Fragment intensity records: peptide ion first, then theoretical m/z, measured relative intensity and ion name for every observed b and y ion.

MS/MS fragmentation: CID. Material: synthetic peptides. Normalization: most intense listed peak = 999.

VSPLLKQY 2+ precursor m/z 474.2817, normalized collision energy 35
[182.081:50] y1
[187.108:60] b2
[310.140:10] y2
[381.231:999] y6++
[383.745:20] b7++
[397.245:10] b4
[424.747:40] y7++
[438.235:40] y3
[510.329:30] b5
[551.319:40] y4
[638.424:20] b6
[664.403:10] y5
[761.456:200] y6
[766.482:60] b7

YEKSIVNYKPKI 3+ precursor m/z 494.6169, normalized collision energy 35
[211.108:12] b3++
[243.176:24] y4++
[260.197:37] y2
[293.113:219] b2
[311.166:24] b5++
[324.708:158] y5++
[357.250:256] y3
[360.700:37] b6++
[381.729:158] y6++
[417.721:49] b7++
[421.208:97] b3
[431.263:195] y7++
[485.345:414] y4
[487.805:49] y8++
[508.240:49] b4
[531.321:353] y9++
[563.301:61] b9++
[595.369:999] y10++
[611.827:110] b10++
[621.324:256] b5
[648.408:268] y5
[659.890:207] y11++
[675.874:926] b11++
[720.393:158] b6
[762.451:353] y6
[834.436:73] b7
[861.519:85] y7
[974.603:24] y8
[997.499:37] b8
[1061.635:37] y9
[1125.594:61] b9

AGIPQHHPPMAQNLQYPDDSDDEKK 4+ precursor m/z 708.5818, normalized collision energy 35
[242.150:10] b3
[275.208:30] y2
[356.180:20] b10+++
[361.172:30] y6++
[404.250:40] y3
[418.685:40] y7++
[419.720:10] b8++
[422.545:10] b12+++
[460.559:60] b13+++
[498.254:70] b14+++
[519.277:30] y4
[524.725:360] y9++
[533.766:30] b10++
[540.940:20] b15+++
[569.285:80] b11++
[589.267:10] y15+++
[595.295:140] b16+++
[604.320:20] b6
[606.257:150] y10++
[627.646:30] b17+++
[633.314:150] b12++
[634.304:60] y5
[665.298:20] y17+++
[670.286:20] y11++
[690.336:859] b13++
[697.649:80] y18+++
[721.336:30] y6
[726.828:10] y12++
[733.341:40] b20+++
[741.379:100] b7
[743.336:50] y19+++
[746.878:290] b14++
[771.683:110] b21+++
[783.850:20] y13++
[789.022:30] y20+++
[810.907:999] b15++
[831.708:80] y21+++
[836.363:70] y7
[847.879:10] y14++
[853.040:30] b23+++
[864.059:589] y22+++
[883.397:30] y15++
[892.438:589] b16++
[901.754:70] y23+++
[920.761:20] y24+++
[935.485:20] b9
[951.390:60] y8
[997.444:20] y17++
[998.478:50] b18++
[1045.970:40] y18++
[1048.443:589] y9
[1055.992:50] b19++
[1211.506:120] y10
[1214.535:20] b22++
[1339.565:10] y11

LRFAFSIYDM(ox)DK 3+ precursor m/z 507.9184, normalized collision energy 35
[147.113:20] y1
[244.653:30] b4++
[262.140:110] y2
[318.187:30] b5++
[344.136:390] y5++
[361.703:90] b6++
[400.678:200] y6++
[409.175:320] y3
[417.261:70] b3
[418.245:390] b7++
[444.194:160] y7++
[488.298:70] b4
[499.777:270] b8++
[517.729:10] y8++
[524.202:240] y4
[553.247:10] y9++
[557.290:50] b9++
[626.781:20] y10++
[630.808:30] b10++
[635.366:140] b5
[687.265:999] y5
[688.321:420] b11++
[704.832:90] y11++
[722.398:210] b6
[800.349:70] y6
[835.482:160] b7
[887.382:30] y7

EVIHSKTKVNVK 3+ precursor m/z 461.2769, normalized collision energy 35
[344.721:250] y6++
[452.285:624] y8++
[511.803:125] b9++
[520.814:624] y9++
[568.825:500] b10++
[577.356:999] y10++
[618.359:749] b11++
[626.890:375] y11++

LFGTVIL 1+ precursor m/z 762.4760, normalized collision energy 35
[261.160:14] b2
[318.181:29] b3
[419.229:86] b4
[445.302:43] y4
[502.324:43] y5
[518.297:785] b5
[631.381:999] b6
[649.392:29] y6

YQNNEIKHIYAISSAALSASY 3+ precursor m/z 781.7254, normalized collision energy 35
[269.113:107] y2
[340.150:24] y3
[427.182:71] y4
[514.251:12] b8++
[540.266:36] y5
[570.793:48] b9++
[611.304:36] y6
[649.258:131] b5
[652.325:59] b10++
[682.341:48] y7
[727.370:12] y14++
[744.386:357] b12++
[762.342:24] b6
[769.373:119] y8
[787.902:24] b13++
[831.418:143] b14++
[856.405:83] y9
[866.936:226] b15++
[902.455:749] b16++
[958.997:999] b17++
[969.489:24] y10
[1002.513:428] b18++
[1026.523:12] y19++
[1027.496:24] b8
[1038.031:880] b19++
[1040.526:24] y11
[1081.547:547] b20++

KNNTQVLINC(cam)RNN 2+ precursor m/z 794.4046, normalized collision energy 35
[243.145:20] b2
[343.185:10] b6++
[357.188:10] b3
[403.205:60] y3
[456.269:10] b8++
[458.236:50] b4
[501.761:20] y8++
[513.291:10] b9++
[563.235:210] y4
[565.790:20] y9++
[586.294:50] b5
[593.306:10] b10++
[616.314:40] y10++
[671.356:180] b11++
[673.336:60] y11++
[677.278:999] y5
[685.363:320] b6
[728.378:420] b12++
[730.357:260] y12++
[798.447:50] b7
[903.447:939] y7
[911.531:420] b8
[1002.515:490] y8
[1025.574:80] b9
[1130.573:240] y9
[1185.604:50] b10
[1231.621:170] y10
[1341.706:10] b11
[1345.664:160] y11
[1459.707:170] y12

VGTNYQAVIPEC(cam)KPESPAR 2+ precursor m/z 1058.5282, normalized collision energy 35
[430.241:30] y4
[656.336:130] y6
[663.310:20] b6
[734.347:30] b7
[784.431:30] y7
[833.415:40] b8
[872.938:20] y15++
[929.959:100] y16++
[944.462:80] y8
[946.499:100] b9
[980.483:20] y17++
[1008.994:20] y18++
[1073.504:10] y9
[1170.557:999] y10
[1172.595:30] b11
[1283.641:300] y11
[1382.710:90] y12
[1453.747:80] y13
[1460.720:10] b13
[1581.805:20] y14
[1686.816:20] b15

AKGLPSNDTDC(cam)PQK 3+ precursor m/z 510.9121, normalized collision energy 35
[147.113:27] y1
[200.139:93] b2
[266.631:40] y4++
[277.668:13] b6++
[324.145:53] y5++
[334.690:107] b7++
[370.245:639] b4
[372.224:200] y3
[374.668:186] y6++
[392.203:173] b8++
[432.182:133] y7++
[442.727:573] b9++
[467.298:53] b5
[489.203:333] y8++
[500.241:293] b10++
[532.255:253] y4
[532.719:27] y9++
[554.330:107] b6
[580.256:200] b11++
[581.246:999] y10++
[647.282:533] y5
[666.298:173] y12++
[668.373:93] b7
[692.812:253] b13++
[748.329:280] y6
[783.400:120] b8
[863.356:120] y7
[884.447:27] b9

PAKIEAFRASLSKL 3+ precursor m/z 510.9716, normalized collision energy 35
[169.097:50] b2
[260.197:40] y2
[297.192:90] b3
[309.695:10] y6++
[347.229:30] y3
[379.216:30] b7++
[387.745:20] y7++
[410.276:120] b4
[457.266:100] b8++
[460.313:40] y4
[461.279:280] y8++
[492.785:430] b9++
[496.798:230] y9++
[536.301:70] b10++
[539.319:70] b5
[547.345:20] y5
[561.319:350] y10++
[592.843:290] b11++
[610.356:10] b6
[618.382:689] y6
[636.359:999] b12++
[681.909:519] y12++
[700.406:679] b13++
[717.427:460] y13++
[757.424:20] b7
[992.589:20] y9
[1121.631:10] y10
[1184.679:10] b11

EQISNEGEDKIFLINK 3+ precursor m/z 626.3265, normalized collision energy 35
[261.156:10] y2
[317.700:20] y5++
[374.240:30] y3
[487.324:30] y4
[495.803:30] y8++
[588.835:50] y10++
[634.392:110] y5
[653.356:90] y11++
[710.378:180] y12++
[747.476:20] y6
[753.894:999] y13++
[810.436:360] y14++

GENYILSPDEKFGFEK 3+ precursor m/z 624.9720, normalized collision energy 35
[187.071:20] b2
[301.114:40] b3
[442.729:30] y7++
[464.178:140] b4
[480.245:20] y4
[500.243:10] y8++
[548.769:300] y9++
[577.262:160] b5
[592.285:440] y10++
[648.827:999] y11++
[690.346:140] b6
[705.369:939] y12++
[725.846:10] b13++
[777.378:60] b7
[786.901:320] y13++
[799.380:40] b14++
[843.922:789] y14++

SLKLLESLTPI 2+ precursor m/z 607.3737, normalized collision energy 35
[229.155:519] y2
[329.218:20] b3
[330.202:180] y3
[442.302:20] b4
[493.300:20] b9++
[530.318:70] y5
[541.826:30] b10++
[555.386:150] b5
[659.361:90] y6
[684.429:180] b6
[771.461:20] b7
[772.445:20] y7
[884.545:240] b8
[885.529:130] y8
[985.593:999] b9
[1013.624:20] y9